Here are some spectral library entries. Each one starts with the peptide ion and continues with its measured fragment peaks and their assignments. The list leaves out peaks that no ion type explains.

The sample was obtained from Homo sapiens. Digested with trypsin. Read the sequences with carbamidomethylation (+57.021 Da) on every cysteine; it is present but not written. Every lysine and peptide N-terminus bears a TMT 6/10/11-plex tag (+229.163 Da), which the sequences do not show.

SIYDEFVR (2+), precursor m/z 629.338
120.081 61 imm. F
158.093 12 y1-NH3
175.119 100 y1
230.170 69 tag ion
289.204 11 a1
317.202 17 b1
421.259 20 y3
430.288 14 b2
550.302 74 y4
593.351 12 b3
708.374 80 b4
837.417 82 b5
956.489 22 a6
984.493 13 b6
Estimated confidence: very high

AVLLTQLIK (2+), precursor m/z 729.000
230.170 100 tag ion
301.207 22 b1
376.277 43 y1
400.275 46 b2
489.355 29 y2
513.358 66 b3
602.450 23 y3
626.441 43 b4
831.542 26 y5
855.554 28 b6
968.633 29 b7
Estimated confidence: very high

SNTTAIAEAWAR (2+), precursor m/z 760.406
159.092 63 imm. W
175.118 100 y1
230.170 60 tag ion
258.124 12 internal AW
289.206 16 a1
317.203 13 b1
431.249 15 b2
503.273 22 y4
704.381 45 b5
817.460 20 b6
888.511 20 b7
1017.545 22 b8
Estimated confidence: very high

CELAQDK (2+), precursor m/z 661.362
230.170 100 tag ion
362.206 6 a1
376.276 49 y1
390.201 16 b1
393.233 6 y5-H2O^2
519.240 32 b2
604.336 4 a3
619.359 14 y3
632.327 23 b3
690.401 14 y4
703.365 17 b4
803.471 5 y5
946.458 25 b6
Estimated confidence: very high

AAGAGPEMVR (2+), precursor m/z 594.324
104.053 32 imm. M
112.087 8 imm. R-NH3
155.081 6 internal GP
157.109 4 y1-H2O
158.092 18 y1-NH3
175.119 100 y1
199.107 5 internal PE-CO
203.122 13 internal MV-CO
227.102 23 internal PE
230.170 84 tag ion
231.116 9 internal MV
257.161 13 y2-NH3
261.090 2 internal EM
266.114 1 internal GPE-H2O
273.212 37 a1
274.188 8 y2
284.124 14 internal GPE
301.207 46 b1
344.251 12 a2
355.162 1 internal AGPE
358.142 10 internal PEM
372.244 23 b2
388.202 9 y3-NH3
405.228 31 y3
415.165 5 internal GPEM
429.266 24 b3
457.210 4 internal PEMV
472.311 11 a4
500.304 33 b4
529.326 2 a5
557.324 87 b5
614.295 9 y5-NH3
631.323 9 y5
654.382 1 b6
671.320 12 y6-NH3
688.341 14 y6
742.349 1 y7-NH3
755.422 21 a7
759.376 8 y7
783.419 92 b7
799.374 7 y8-NH3
816.405 24 y8
886.461 9 a8
887.441 39 y9
914.462 28 b8
Estimated confidence: very high